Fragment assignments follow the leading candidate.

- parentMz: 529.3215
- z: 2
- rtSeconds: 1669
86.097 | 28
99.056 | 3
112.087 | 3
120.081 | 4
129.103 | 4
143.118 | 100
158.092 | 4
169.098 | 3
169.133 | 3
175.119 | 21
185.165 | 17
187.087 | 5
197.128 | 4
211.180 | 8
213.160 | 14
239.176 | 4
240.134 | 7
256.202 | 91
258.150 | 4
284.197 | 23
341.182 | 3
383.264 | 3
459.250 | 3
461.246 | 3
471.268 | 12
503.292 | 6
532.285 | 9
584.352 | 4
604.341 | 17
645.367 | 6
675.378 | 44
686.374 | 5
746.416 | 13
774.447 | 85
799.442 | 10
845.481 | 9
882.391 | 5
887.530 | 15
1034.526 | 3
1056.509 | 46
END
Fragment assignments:
y1+	175.119
y5+	503.292
y6+	604.341
y7+	675.378
y8+	774.447
y9+	887.530
b2+	284.197
b3+	383.264
y1-NH3+	158.092
a1+	143.118
a2+	256.202
int LV-CO	185.165
int LV	213.160
immonium L/I	86.097
immonium R-NH3	112.087
Proposed sequence: [Carbamidomethyl]-LLVATSVAAR (high, 85%)
Mods: carbamidomethylation on the N-terminus; Calculated mass: 1056.6291 Da; Precursor error: -0.7 ppm; Explained intensity: 72%; Backbone bonds with an ion: 6 of 9; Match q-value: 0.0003; Organism: Mus musculus; Neutral mass: 1056.628 Da; Residues the ladder does not order: S6-A9

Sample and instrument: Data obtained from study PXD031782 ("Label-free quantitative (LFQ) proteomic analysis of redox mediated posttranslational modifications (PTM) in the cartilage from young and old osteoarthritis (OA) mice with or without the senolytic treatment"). Organism: Mus musculus. The study asks whether intra-articular senolytic treatment (UBX0101, a p53/MDM2 interaction inhibitor) changes oxidative post-translational modifications (advanced glycation and lipoxidation end products) and protein abundance in knee joint cartilage of young and aged mice with surgically induced osteoarthritis. Young (10 week) and aged (19 month) male mice received anterior cruciate ligament transection and then vehicle or UBX0101 injections, and cartilage proteins were analysed by label-free proteomics. Conditions of this sample: strain: C57BL/6; material: knee joint cartilage; health: osteoarthritis (anterior cruciate ligament transection). Proteolysis was carried out with trypsin. MS used: Q Exactive HF.